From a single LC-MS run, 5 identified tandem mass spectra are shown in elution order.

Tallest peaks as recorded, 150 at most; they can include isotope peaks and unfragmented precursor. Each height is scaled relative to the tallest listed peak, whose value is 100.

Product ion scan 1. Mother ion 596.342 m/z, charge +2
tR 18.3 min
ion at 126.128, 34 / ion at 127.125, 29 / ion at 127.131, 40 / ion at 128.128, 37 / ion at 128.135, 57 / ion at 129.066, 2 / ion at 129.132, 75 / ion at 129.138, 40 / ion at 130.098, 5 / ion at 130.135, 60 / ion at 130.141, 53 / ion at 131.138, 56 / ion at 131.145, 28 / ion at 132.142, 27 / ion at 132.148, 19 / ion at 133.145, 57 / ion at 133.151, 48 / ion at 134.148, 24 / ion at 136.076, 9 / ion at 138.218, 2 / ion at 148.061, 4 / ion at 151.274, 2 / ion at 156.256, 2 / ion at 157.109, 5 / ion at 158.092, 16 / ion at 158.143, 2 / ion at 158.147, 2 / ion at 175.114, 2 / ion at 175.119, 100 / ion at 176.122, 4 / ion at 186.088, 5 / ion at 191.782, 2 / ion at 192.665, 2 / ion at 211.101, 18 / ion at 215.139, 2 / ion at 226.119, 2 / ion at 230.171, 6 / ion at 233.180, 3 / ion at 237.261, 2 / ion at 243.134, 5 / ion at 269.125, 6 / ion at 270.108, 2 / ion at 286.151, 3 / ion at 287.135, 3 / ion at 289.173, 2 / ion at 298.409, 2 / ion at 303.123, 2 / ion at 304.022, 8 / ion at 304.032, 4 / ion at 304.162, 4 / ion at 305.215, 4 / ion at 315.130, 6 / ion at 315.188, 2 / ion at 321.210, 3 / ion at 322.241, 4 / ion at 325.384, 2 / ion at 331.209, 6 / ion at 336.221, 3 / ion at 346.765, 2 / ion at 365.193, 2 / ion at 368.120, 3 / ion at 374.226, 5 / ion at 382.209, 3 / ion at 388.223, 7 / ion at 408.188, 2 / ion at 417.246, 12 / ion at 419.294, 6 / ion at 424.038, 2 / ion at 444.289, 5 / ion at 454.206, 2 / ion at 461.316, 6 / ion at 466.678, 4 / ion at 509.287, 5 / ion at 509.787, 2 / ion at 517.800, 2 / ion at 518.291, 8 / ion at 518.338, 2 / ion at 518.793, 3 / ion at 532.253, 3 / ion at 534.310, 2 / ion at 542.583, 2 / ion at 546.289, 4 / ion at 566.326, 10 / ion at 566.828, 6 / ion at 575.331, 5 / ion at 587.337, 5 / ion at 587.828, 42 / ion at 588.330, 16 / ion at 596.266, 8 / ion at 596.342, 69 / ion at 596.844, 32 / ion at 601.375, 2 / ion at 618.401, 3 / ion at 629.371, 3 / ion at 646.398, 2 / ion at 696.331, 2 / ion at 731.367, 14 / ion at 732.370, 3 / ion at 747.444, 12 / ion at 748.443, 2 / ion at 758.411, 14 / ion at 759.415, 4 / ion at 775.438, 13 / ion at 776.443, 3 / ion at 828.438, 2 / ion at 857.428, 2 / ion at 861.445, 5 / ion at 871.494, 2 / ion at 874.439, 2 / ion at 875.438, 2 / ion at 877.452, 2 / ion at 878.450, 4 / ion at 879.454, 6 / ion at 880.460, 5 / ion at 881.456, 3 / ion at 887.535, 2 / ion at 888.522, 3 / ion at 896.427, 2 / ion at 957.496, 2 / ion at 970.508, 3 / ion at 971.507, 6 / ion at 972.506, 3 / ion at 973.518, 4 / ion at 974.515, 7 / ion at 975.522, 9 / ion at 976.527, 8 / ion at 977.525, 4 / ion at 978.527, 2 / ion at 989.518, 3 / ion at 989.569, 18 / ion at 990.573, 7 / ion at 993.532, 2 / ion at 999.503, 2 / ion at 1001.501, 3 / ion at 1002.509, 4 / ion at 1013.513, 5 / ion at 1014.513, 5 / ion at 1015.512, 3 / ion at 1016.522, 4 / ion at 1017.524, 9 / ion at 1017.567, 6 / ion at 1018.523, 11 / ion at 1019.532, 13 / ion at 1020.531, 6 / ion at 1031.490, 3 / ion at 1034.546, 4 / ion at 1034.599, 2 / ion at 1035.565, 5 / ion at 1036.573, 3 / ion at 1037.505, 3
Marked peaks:
- y1 +R, 175.12
- y2 +E, 304.16
- y3 +L, 417.25
- y4 +E, 546.29
- y6 +GQ, 731.37
- b1 +[TMTpro]-R, 461.32
- b2 +G, 518.34
- b3 +Q, 646.40
- b4 +E, 775.44
- b4++, 388.22
- b5 +L, 888.52
- b6 +E, 1017.57
- b6++, 509.29
- y1-H2O, 157.11
- y1-NH3, 158.09
- y2-H2O, 286.15
- y2-NH3, 287.14
- b3-NH3, 629.37
- b4-NH3, 758.41
- b5-NH3, 871.49
- a3, 618.40
- a4, 747.44
- a6, 989.57
- precursor-H2O++, 587.34
- precursor-NH3++, 587.83
- precursor++, 596.34
- GQ internal, 186.09
- EL-CO internal, 215.14
- EL internal, 243.13
- GQE internal, 315.13
- intact tag, 305.22
- reporter ion, 126.13
- reporter ion, 127.13
- reporter ion, 127.13
- reporter ion, 128.13
- reporter ion, 128.14
- reporter ion, 129.13
- reporter ion, 129.14
- reporter ion, 130.14
- reporter ion, 130.14
- reporter ion, 131.14
- reporter ion, 131.15
- reporter ion, 132.14
- reporter ion, 132.15
- reporter ion, 133.15
- reporter ion, 133.15
- reporter ion, 134.15
- y1 M+1, 176.12
- b6++ M+1, 509.79
- precursor-NH3++ M+1, 588.33
- precursor++ M+1, 596.84
- y6 M+1, 732.37
- a4 M+1, 748.44
- b4-NH3 M+1, 759.42
- b4 M+1, 776.44
- a6 M+1, 990.57
Peptide: [TMTpro]-RGQELER
Confidence: 99%
Modified residues: a TMTpro tag on the N-terminus
Molecular formula: C43[13C]7H87N15[15N]2O16
Monoisotopic mass: 1190.6692 Da
Order taken from the database: none

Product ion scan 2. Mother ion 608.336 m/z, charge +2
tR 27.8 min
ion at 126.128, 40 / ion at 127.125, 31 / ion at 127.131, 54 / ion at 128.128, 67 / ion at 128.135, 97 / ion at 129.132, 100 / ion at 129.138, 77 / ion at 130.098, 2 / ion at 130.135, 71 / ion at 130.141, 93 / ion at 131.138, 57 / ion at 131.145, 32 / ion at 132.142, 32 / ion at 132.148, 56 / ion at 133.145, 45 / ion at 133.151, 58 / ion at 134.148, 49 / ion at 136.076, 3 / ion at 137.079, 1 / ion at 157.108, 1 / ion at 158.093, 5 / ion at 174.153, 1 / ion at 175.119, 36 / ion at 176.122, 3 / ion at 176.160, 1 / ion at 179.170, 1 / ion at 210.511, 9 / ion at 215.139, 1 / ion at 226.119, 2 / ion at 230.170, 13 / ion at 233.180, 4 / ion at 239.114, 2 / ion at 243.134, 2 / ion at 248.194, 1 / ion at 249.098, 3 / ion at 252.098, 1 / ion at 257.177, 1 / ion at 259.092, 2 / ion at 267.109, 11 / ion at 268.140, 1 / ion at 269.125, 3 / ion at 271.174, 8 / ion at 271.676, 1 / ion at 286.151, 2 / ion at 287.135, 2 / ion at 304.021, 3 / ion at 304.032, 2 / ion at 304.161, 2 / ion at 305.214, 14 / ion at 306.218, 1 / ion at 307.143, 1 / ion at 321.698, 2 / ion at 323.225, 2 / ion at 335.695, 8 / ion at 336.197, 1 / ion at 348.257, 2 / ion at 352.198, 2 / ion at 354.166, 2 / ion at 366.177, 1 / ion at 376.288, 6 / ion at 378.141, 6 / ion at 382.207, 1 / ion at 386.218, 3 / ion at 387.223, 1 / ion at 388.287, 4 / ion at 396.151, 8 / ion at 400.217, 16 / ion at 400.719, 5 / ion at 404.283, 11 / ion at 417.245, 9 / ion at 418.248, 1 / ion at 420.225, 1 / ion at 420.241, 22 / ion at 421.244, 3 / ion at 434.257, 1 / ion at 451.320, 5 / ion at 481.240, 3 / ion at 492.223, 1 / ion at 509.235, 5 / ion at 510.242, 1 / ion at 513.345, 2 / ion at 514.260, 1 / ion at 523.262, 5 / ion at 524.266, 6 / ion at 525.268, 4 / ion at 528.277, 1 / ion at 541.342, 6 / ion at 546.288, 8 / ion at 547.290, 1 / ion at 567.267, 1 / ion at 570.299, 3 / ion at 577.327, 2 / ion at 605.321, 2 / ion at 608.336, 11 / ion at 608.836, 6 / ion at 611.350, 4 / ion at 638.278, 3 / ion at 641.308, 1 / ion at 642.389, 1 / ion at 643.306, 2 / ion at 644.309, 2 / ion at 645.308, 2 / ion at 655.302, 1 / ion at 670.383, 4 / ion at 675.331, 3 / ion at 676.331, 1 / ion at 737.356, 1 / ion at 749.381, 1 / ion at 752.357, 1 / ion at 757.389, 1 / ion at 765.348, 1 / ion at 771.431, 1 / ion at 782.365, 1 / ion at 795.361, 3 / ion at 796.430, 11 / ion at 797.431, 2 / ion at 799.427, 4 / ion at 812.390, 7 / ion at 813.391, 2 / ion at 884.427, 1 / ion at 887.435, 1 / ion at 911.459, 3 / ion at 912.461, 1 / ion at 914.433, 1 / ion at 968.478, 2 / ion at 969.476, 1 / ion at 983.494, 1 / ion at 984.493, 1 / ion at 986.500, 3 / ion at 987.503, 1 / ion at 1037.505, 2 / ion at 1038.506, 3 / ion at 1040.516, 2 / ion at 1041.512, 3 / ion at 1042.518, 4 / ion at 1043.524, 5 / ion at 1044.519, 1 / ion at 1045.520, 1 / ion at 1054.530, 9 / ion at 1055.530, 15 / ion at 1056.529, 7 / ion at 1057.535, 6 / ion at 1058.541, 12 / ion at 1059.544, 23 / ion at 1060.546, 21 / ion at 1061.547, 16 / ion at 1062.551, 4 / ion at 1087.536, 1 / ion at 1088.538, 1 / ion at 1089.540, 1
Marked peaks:
- y1 +R, 175.12
- y2 +E, 304.16
- y3 +I, 417.25
- y4 +E, 546.29
- y5 +E, 675.33
- y6 +H, 812.39
- b1 +[TMTpro]-V, 404.28
- b2 +H, 541.34
- b3 +E, 670.38
- b4 +E, 799.43
- b4++, 400.22
- y1-H2O, 157.11
- y1-NH3, 158.09
- y2-H2O, 286.15
- y2-NH3, 287.14
- y4-H2O, 528.28
- y6-NH3, 795.36
- a1, 376.29
- a2, 513.35
- a3, 642.39
- a4, 771.43
- precursor++, 608.34
- HEE-H2O internal, 378.14
- HEE internal, 396.15
- HEEI internal, 509.24
- intact tag, 305.21
- reporter ion, 126.13
- reporter ion, 127.13
- reporter ion, 127.13
- reporter ion, 128.13
- reporter ion, 128.14
- reporter ion, 129.13
- reporter ion, 129.14
- reporter ion, 130.14
- reporter ion, 130.14
- reporter ion, 131.14
- reporter ion, 131.15
- reporter ion, 132.14
- reporter ion, 132.15
- reporter ion, 133.15
- reporter ion, 133.15
- reporter ion, 134.15
- y1 M+1, 176.12
- intact tag M+1, 306.22
- b4++ M+1, 400.72
- y3 M+1, 418.25
- HEEI internal M+1, 510.24
- y4 M+1, 547.29
- precursor++ M+1, 608.84
- y5 M+1, 676.33
- y6 M+1, 813.39
Peptide: [TMTpro]-VHEEIER
Confidence: 99%
Modified residues: a TMTpro tag on the N-terminus
Molecular formula: C46[13C]7H87N13[15N]2O17
Monoisotopic mass: 1214.6580 Da
Order taken from the database: none

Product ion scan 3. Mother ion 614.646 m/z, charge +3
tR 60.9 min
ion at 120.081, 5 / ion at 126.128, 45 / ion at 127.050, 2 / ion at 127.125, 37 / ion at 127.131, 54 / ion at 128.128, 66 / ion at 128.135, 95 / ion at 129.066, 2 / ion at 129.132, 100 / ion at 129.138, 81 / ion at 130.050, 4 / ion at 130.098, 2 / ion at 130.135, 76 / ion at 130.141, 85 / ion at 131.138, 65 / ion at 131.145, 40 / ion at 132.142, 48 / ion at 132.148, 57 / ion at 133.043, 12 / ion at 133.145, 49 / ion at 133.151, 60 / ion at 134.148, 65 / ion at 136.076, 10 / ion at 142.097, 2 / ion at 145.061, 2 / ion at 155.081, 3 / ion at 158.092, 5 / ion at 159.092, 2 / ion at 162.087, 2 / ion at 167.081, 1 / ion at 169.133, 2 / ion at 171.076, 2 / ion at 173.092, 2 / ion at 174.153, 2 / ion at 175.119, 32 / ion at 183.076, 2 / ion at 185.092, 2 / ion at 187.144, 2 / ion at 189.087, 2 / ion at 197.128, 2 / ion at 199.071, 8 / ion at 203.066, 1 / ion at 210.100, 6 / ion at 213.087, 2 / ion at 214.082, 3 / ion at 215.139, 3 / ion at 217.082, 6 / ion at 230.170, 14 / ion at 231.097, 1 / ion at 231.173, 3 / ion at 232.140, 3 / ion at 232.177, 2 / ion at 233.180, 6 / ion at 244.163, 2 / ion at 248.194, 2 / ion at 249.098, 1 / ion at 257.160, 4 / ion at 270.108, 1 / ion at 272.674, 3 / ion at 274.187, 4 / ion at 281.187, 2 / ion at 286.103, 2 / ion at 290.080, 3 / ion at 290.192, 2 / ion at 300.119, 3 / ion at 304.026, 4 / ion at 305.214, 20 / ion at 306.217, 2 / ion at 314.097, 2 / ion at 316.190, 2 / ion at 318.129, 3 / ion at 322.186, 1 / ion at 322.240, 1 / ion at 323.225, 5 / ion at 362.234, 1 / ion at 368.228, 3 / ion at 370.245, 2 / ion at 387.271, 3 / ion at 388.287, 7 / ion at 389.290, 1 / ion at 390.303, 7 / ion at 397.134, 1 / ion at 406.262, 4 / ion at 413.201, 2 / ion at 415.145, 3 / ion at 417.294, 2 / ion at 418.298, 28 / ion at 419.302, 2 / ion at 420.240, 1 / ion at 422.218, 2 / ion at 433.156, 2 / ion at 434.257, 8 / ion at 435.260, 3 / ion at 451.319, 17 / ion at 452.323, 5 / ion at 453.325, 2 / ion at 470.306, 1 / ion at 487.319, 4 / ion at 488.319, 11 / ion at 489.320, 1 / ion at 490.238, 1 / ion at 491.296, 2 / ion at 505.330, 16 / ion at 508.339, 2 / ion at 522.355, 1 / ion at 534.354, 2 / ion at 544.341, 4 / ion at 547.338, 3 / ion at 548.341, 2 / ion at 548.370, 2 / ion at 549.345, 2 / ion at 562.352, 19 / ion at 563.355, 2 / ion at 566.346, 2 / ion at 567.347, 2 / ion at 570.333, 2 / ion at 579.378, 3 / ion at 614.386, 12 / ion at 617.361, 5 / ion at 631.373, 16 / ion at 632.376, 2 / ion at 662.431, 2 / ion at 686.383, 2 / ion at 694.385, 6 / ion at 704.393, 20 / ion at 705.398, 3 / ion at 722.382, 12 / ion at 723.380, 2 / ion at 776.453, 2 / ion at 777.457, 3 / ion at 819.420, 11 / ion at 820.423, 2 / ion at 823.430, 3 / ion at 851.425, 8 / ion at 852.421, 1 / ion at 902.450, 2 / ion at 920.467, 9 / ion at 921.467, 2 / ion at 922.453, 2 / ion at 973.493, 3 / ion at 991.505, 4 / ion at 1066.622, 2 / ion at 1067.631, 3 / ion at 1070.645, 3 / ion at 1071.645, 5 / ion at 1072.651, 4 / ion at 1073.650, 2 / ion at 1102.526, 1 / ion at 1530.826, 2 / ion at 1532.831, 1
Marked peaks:
- y1 +R, 175.12
- y2 +V, 274.19
- y3 +L, 387.27
- y4 +T, 488.32
- y5 +E, 617.36
- y6 +S, 704.39
- y7 +D, 819.42
- y8 +T, 920.47
- y9 +A, 991.51
- b1 +[TMTpro]-L, 418.30
- b2 +S, 505.33
- b3 +G, 562.35
- b4 +C[Carbamidomethyl], 722.38
- b5 +E, 851.43
- b6 +A, 922.45
- y1-NH3, 158.09
- y2-NH3, 257.16
- y3-NH3, 370.25
- y4-H2O, 470.31
- y6-H2O, 686.38
- y8-H2O, 902.45
- y9-H2O, 973.49
- b2-H2O, 487.32
- b3-H2O, 544.34
- a1, 390.30
- a3, 534.35
- a4, 694.39
- a5, 823.43
- precursor++, 921.47
- SG-H2O internal, 127.05
- SG internal, 145.06
- AT-H2O internal, 155.08
- AT internal, 173.09
- TL-CO internal, 187.14
- TD-CO internal, 189.09
- TL-H2O internal, 197.13
- TD-H2O internal, 199.07
- DS internal, 203.07
- ET-H2O internal, 213.09
- TL internal, 215.14
- TD internal, 217.08
- ET internal, 231.10
- C[Carbamidomethyl]E internal, 290.08
- SET-H2O internal, 300.12
- SET internal, 318.13
- TDSE internal, 433.16
- Imm-C(cam), 133.04
- intact tag, 305.21
- reporter ion, 126.13
- reporter ion, 127.13
- reporter ion, 127.13
- reporter ion, 128.13
- reporter ion, 128.14
- reporter ion, 129.13
- reporter ion, 129.14
- reporter ion, 130.14
- reporter ion, 130.14
- reporter ion, 131.14
- reporter ion, 131.15
- reporter ion, 132.14
- reporter ion, 132.15
- reporter ion, 133.15
- reporter ion, 133.15
- reporter ion, 134.15
- intact tag M+1, 306.22
- b1 M+1, 419.30
- y4 M+1, 489.32
- b3 M+1, 563.36
- y6 M+1, 705.40
- b4 M+1, 723.38
- y7 M+1, 820.42
- b5 M+1, 852.42
Peptide: [TMTpro]-LSGC[Carbamidomethyl]EATDSETLVR
Confidence: 99%
Modified residues: a TMTpro tag on the N-terminus and carbamidomethylation on C4
Molecular formula: C69[13C]7H129N19[15N]2O29S
Monoisotopic mass: 1840.9161 Da
Order taken from the database: none

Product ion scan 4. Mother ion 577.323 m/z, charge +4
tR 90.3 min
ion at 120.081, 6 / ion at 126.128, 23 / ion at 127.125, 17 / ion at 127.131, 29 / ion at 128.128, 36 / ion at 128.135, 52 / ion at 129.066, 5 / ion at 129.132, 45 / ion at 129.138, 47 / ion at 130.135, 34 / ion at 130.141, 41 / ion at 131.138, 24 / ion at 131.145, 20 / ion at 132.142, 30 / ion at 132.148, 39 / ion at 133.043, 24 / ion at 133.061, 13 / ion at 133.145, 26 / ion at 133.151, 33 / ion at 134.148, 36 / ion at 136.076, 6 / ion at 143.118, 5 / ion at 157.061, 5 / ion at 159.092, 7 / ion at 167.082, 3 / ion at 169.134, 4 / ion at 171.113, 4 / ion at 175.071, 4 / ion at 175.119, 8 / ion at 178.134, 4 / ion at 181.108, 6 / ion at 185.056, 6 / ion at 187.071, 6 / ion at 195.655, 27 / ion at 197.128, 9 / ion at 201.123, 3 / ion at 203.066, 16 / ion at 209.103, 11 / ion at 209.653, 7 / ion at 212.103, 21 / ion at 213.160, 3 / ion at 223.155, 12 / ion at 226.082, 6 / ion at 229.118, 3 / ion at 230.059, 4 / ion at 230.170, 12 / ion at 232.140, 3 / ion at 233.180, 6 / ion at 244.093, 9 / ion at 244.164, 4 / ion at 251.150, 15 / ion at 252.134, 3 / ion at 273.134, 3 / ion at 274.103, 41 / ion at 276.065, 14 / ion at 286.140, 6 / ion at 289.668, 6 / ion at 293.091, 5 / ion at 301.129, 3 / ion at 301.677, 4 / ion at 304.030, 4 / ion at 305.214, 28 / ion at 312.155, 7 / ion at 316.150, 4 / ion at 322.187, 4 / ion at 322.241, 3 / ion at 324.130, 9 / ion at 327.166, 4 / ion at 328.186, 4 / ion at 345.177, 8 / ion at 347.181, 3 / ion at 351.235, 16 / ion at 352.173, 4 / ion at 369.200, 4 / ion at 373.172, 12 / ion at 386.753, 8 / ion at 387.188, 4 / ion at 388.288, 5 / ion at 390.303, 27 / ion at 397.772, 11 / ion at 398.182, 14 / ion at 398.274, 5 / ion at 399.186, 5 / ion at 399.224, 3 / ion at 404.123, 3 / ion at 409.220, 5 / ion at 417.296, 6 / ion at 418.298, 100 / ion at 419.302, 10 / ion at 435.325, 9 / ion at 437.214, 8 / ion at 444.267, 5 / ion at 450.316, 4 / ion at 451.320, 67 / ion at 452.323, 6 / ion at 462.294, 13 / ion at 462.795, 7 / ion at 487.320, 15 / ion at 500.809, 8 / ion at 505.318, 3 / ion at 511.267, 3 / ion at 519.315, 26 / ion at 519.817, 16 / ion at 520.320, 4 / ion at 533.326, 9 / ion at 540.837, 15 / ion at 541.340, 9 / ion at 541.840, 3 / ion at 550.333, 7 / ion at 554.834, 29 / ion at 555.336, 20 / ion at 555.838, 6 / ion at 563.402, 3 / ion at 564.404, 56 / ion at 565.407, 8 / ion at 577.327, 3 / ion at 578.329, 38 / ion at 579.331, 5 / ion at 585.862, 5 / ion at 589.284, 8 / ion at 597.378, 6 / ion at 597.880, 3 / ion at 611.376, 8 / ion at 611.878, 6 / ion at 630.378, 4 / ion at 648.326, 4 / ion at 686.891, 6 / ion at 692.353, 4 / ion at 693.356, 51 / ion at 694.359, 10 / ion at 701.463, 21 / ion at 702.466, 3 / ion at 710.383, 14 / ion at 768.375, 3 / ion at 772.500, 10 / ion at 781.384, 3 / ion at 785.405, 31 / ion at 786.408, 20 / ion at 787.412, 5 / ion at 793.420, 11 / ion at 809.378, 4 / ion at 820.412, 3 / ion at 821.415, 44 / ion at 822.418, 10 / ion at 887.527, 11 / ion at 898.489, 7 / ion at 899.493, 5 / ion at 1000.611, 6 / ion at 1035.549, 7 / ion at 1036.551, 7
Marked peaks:
- y1 +K[TMTpro], 451.32
- y2 +L, 564.40
- y3 +H, 701.46
- y3++, 351.24
- y4 +A, 772.50
- y4++, 386.75
- y5 +D, 887.53
- y5++, 444.27
- y6 +L, 1000.61
- y6++, 500.81
- y8++ +AV, 585.86
- y10++ +SD, 686.89
- b1 +[TMTpro]-I, 418.30
- b3 +C[Carbamidomethyl]D, 693.36
- b4 +Q, 821.42
- a1, 390.30
- a4, 793.42
- SDA internal, 274.10
- DAV internal, 286.14
- ISD internal, 316.15
- AHL internal, 322.19
- DAH internal, 324.13
- VLD internal, 328.19
- SDAV internal, 373.17
- ISDA internal, 387.19
- DAVL internal, 399.22
- C[Carbamidomethyl]DQ internal, 404.12
- LDAH internal, 437.21
- Imm-C(cam), 133.04
- intact tag, 305.21
- reporter ion, 126.13
- reporter ion, 127.13
- reporter ion, 127.13
- reporter ion, 128.13
- reporter ion, 128.14
- reporter ion, 129.13
- reporter ion, 129.14
- reporter ion, 130.14
- reporter ion, 130.14
- reporter ion, 131.14
- reporter ion, 131.15
- reporter ion, 132.14
- reporter ion, 132.15
- reporter ion, 133.15
- reporter ion, 133.15
- reporter ion, 134.15
- b1 M+1, 419.30
- y1 M+1, 452.32
- y2 M+1, 565.41
- b3 M+1, 694.36
- y3 M+1, 702.47
- b4 M+1, 822.42
Peptide: [TMTpro]-IC[Carbamidomethyl]DQISDAVLDAHLK[TMTpro]
Confidence: 99%
Modified residues: a TMTpro tag on the N-terminus, carbamidomethylation on C2 and a TMTpro tag on K15
Molecular formula: C88[13C]14H170N22[15N]4O31S
Monoisotopic mass: 2305.2597 Da
Source protein: S-adenosylmethionine synthase isoform type-1 (Mat1a, P13444)
Position in protein: 34-48
Order taken from the database: C2-D3, S6-D7, A8-V9

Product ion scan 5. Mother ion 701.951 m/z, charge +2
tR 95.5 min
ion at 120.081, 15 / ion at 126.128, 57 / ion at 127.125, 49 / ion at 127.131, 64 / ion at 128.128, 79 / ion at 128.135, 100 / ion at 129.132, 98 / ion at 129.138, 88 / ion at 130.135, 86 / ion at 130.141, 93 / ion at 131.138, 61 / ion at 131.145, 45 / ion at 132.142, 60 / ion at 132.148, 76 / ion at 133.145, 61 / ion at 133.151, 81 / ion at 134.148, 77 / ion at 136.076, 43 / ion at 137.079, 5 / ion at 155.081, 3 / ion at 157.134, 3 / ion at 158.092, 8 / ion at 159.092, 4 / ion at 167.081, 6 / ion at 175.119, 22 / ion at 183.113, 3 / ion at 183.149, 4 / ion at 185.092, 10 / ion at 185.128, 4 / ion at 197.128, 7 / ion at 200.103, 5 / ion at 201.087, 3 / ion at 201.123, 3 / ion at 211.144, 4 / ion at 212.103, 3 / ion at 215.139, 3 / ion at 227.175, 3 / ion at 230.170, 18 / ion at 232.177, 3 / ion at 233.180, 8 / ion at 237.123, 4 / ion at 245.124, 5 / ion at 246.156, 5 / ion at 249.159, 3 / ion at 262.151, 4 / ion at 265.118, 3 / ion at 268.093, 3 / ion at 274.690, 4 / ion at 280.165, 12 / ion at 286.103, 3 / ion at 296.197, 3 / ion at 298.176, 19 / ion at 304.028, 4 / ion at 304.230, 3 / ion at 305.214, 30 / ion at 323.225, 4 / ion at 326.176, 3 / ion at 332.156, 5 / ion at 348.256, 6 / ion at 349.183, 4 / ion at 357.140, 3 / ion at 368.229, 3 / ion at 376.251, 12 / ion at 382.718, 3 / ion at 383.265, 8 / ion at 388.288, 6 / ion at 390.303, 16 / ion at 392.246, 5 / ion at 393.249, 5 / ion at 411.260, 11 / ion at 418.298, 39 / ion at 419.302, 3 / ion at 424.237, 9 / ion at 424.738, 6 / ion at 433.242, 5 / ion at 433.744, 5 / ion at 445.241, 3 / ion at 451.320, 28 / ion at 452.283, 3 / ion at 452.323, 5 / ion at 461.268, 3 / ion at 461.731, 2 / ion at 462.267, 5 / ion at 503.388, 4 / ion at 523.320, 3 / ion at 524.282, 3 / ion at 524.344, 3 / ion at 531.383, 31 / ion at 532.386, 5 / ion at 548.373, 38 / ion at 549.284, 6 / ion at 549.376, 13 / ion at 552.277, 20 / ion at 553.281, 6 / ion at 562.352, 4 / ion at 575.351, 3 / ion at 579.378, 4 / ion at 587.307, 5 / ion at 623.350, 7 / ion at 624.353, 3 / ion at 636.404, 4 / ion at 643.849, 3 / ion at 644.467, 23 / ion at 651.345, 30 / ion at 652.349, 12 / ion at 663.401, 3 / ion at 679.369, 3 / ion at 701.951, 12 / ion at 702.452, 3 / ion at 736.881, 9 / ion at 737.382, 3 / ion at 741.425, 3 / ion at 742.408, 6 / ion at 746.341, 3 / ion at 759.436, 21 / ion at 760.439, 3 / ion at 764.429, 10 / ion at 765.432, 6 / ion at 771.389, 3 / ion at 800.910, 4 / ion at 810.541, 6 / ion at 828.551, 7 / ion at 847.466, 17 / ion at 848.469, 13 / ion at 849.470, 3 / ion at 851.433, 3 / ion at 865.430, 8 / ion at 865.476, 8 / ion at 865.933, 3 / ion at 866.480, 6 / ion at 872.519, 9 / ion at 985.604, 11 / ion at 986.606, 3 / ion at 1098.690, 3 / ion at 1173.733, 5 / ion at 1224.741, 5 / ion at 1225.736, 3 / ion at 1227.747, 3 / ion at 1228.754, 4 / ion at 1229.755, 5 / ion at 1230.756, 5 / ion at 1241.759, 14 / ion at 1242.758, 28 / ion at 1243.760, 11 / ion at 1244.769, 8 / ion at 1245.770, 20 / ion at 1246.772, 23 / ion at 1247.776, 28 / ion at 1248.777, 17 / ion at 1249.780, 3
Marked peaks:
- y1 +R, 175.12
- y2 +S, 262.15
- y3 +S, 349.18
- y4 +I, 462.27
- y5 +I, 575.35
- y7 +PS, 759.44
- y8 +L, 872.52
- y9 +I, 985.60
- b1 +[TMTpro]-L, 418.30
- b2 +I, 531.38
- b3 +L, 644.47
- b5 +PS, 828.55
- y1-NH3, 158.09
- y2-NH3, 245.12
- y3-NH3, 332.16
- y4-NH3, 445.24
- y7-H2O, 741.43
- y7-NH3, 742.41
- b5-H2O, 810.54
- a1, 390.30
- a2, 503.39
- precursor++, 701.95
- LPS-H2O internal, 280.17
- LPS internal, 298.18
- ILPS internal, 411.26
- intact tag, 305.21
- reporter ion, 126.13
- reporter ion, 127.13
- reporter ion, 127.13
- reporter ion, 128.13
- reporter ion, 128.14
- reporter ion, 129.13
- reporter ion, 129.14
- reporter ion, 130.14
- reporter ion, 130.14
- reporter ion, 131.14
- reporter ion, 131.15
- reporter ion, 132.14
- reporter ion, 132.15
- reporter ion, 133.15
- reporter ion, 133.15
- reporter ion, 134.15
- b1 M+1, 419.30
- b2 M+1, 532.39
- precursor++ M+1, 702.45
- y7 M+1, 760.44
- y9 M+1, 986.61
Peptide: [TMTpro]-LILPSIISSR
Confidence: 99%
Modified residues: a TMTpro tag on the N-terminus
Molecular formula: C58[13C]7H116N14[15N]2O17
Monoisotopic mass: 1401.8880 Da
Source protein: Methanethiol oxidase (Selenbp1, Q8VIF7)
Position in protein: 94-103
Order taken from the database: P4-S5
Likely co-fragmented peptide: [TMTpro]-SC[Carbamidomethyl]VITYLAQVDPK[TMTpro]/3 at m/z 701.40, with y1 451.32, y2 548.37, b2 552.28, b3 651.35, y3 663.40, b4 764.43, b5 865.48

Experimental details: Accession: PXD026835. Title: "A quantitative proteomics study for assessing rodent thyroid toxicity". The sample is from Rattus norvegicus. The sample: strain: Wistar (RjHan:WI), male; material: liver; fraction: 2. Protein digestion was performed with trypsin. How were the spectra acquired? On Q Exactive HF, using HCD.